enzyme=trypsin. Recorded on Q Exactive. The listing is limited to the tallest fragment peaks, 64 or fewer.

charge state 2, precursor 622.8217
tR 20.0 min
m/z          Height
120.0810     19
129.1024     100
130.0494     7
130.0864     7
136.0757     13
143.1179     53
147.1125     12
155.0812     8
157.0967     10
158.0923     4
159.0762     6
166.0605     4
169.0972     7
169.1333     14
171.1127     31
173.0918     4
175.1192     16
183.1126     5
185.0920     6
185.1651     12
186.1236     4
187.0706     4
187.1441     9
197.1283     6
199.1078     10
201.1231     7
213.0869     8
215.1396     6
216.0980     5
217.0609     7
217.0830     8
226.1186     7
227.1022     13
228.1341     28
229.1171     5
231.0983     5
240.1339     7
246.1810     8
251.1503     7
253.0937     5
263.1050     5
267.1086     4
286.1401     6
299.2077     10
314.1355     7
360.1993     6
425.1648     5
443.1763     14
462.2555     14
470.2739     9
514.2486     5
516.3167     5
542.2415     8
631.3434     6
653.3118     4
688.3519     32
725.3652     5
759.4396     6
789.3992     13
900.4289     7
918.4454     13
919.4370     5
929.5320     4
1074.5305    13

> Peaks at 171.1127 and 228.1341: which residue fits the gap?
It works out to 57.0214, which fits glycine (G) (residue mass 57.0215).

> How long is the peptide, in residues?
Peptide length = 12 residues.

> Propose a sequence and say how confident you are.
AVGVETPESEVK, 99%

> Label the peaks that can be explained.
129.1024: y1-H2O, 130.0864: y1-NH3, 143.1179: a2, 147.1125: y1, 171.1127: b2, 228.1341: b3, 246.1810: y2, 286.1401: internal GVE, 314.1355: internal PES, 443.1763: internal PESE, 462.2555: y4, 542.2415: internal PESEV, 688.3519: y6, 789.3992: y7, 900.4289: y8-H2O, 918.4454: y8, 1074.5305: y10